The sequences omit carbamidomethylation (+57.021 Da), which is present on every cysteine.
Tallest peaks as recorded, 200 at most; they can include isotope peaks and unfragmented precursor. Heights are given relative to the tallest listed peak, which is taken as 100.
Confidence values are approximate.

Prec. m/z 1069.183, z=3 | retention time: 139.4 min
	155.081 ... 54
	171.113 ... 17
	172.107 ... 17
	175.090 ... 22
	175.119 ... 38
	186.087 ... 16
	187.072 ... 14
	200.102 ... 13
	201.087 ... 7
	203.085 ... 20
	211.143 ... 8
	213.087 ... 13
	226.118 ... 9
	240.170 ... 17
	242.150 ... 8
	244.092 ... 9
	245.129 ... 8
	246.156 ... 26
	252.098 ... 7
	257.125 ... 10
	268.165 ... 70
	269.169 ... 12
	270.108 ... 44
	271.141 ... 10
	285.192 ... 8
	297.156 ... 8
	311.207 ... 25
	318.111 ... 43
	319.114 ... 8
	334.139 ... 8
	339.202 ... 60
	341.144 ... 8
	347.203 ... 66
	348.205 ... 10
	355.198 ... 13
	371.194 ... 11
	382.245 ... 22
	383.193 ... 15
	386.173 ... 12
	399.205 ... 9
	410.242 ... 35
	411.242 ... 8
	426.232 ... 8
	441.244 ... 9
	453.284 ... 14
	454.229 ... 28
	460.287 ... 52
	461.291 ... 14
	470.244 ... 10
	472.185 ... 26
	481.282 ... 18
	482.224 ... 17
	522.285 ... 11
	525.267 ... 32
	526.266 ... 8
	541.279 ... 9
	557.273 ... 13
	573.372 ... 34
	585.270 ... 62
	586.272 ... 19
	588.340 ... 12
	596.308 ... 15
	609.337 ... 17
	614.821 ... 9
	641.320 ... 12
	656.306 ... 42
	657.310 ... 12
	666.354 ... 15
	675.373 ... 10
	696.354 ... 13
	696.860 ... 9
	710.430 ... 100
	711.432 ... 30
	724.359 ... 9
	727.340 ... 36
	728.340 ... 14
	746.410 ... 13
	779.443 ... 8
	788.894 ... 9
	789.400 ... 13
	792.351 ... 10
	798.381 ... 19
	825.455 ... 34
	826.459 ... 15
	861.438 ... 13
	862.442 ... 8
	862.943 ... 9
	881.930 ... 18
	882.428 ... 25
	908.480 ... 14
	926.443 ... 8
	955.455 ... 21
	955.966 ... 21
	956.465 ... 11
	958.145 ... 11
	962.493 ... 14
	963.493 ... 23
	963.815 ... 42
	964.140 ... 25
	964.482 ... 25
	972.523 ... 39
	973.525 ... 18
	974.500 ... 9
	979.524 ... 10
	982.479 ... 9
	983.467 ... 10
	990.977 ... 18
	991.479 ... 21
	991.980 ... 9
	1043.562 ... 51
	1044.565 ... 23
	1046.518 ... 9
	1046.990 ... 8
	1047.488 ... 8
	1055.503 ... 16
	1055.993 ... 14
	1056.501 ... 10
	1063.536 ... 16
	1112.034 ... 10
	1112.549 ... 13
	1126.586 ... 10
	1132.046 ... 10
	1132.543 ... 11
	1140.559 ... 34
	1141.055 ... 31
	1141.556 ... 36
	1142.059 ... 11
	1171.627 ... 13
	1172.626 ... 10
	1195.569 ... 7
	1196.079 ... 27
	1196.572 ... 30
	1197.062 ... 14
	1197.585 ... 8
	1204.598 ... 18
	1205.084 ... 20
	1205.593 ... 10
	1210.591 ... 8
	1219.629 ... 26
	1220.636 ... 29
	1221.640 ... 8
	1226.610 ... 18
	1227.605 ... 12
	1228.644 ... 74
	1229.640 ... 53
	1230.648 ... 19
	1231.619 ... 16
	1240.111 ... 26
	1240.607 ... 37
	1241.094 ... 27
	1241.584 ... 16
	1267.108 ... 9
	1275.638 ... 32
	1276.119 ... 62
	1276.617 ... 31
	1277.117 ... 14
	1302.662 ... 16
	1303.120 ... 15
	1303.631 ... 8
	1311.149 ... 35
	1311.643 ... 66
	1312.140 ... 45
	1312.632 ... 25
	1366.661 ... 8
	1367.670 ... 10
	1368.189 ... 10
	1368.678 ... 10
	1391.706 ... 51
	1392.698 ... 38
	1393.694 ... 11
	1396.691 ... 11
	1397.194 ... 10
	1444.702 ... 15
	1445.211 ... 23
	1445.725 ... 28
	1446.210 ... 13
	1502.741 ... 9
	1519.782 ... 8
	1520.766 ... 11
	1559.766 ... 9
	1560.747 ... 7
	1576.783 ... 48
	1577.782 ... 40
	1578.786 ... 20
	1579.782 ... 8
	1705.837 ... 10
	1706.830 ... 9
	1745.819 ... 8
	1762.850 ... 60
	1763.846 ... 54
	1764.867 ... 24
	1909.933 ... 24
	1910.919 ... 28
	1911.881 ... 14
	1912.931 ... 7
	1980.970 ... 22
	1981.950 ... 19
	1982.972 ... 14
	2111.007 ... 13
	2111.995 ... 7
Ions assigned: 155.081: internal PG | 171.113: internal GL | 172.107: internal AQ-CO | 175.090: a2 | 175.119: y1 | 186.087: internal QG | 187.072: internal AD | 200.102: internal AQ | 201.087: internal EA | 203.085: b2 | 213.087: internal DP | 242.150: internal GLA | 244.092: internal GEG | 246.156: y2 | 257.125: internal AQG | 268.165: internal PGL | 269.169: internal PGL iso1 | 270.108: internal DPG | 271.141: internal AAQ | 318.111: b3 | 319.114: b3 iso1 | 334.139: internal FGE | 339.202: internal PGLA | 341.144: internal ADPG | 347.203: y3 | 348.205: y3 iso1 | 371.194: internal GLEA | 383.193: internal DPGL | 410.242: internal PGLAA | 411.242: internal PGLAA iso1 | 460.287: y4 | 461.291: y4 iso1 | 472.185: b5 | 522.285: y9++ | 557.273: a6 | 573.372: y5 | 585.270: b6 | 586.272: b6 iso1 | 614.821: y11++ | 656.306: b7 | 657.310: b7 iso1 | 696.354: y12++ | 696.860: y12++ iso1 | 710.430: y6 | 711.432: y6 iso1 | 727.340: b8 | 728.340: b8 iso1 | 788.894: y14++ | 789.400: y14++ iso1 | 798.381: b9 | 825.455: y7 | 826.459: y7 iso1 | 881.930: y16++ | 882.428: y16++ iso1 | 926.443: b10 | 955.455: y17++ | 972.523: y8 | 973.525: y8 iso1 | 982.479: y18-NH3++ | 983.467: b11 | 990.977: y18++ | 991.479: y18++ iso1 | 991.980: y18++ iso2 | 1043.562: y9 | 1044.565: y9 iso1 | 1046.990: y19-NH3++ | 1047.488: y19-NH3++ iso1 | 1055.503: y19++ | 1112.034: y20++ | 1132.046: y21-NH3++ | 1132.543: y21-NH3++ iso1 | 1140.559: y21++ | 1141.055: y21++ iso1 | 1141.556: y21++ iso2 | 1142.059: y21++ iso3 | 1171.627: y10 | 1172.626: y10 iso1 | 1195.569: y22-H2O++ | 1196.079: y22-NH3++ | 1196.572: y22-NH3++ iso1 | 1204.598: y22++ | 1228.644: y11 | 1229.640: y11 iso1 | 1230.648: y11 iso2 | 1240.111: y23++ | 1240.607: y23++ iso1 | 1267.108: y24-NH3++ | 1311.149: y25++ | 1311.643: y25++ iso1 | 1312.140: y25++ iso2 | 1312.632: y25++ iso3 | 1367.670: y26++ | 1391.706: y12 | 1392.698: y12 iso1 | 1393.694: y12 iso2 | 1502.741: y13-NH3 | 1519.782: y13 | 1559.766: y14-NH3 | 1576.783: y14 | 1577.782: y14 iso1 | 1578.786: y14 iso2 | 1579.782: y14 iso3 | 1705.837: y15 | 1706.830: y15 iso1 | 1745.819: y16-NH3 | 1762.850: y16 | 1763.846: y16 iso1 | 1909.933: y17 | 1980.970: y18
Candidate: MADPGLAAAQGLEAFGEGQYGQAFDHLLTAR
ID confidence: very strong, 99%
Lower-ranked matches: none
PTMs: none | Share of listed intensity explained: 66% | Protein match: Tetratricopeptide repeat protein 38 (SPO2887, Q5LPG1) | Position in protein: 352-382

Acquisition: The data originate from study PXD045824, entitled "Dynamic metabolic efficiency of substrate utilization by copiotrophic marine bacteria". Organisms in this study: Alteromonas macleodii and Ruegeria pomeroyi DSS-3. Recorded for this sample: strain: DSS-3; material: cells; medium: glucose + acetate. The proteins had been digested by trypsin. MS used: Orbitrap Fusion.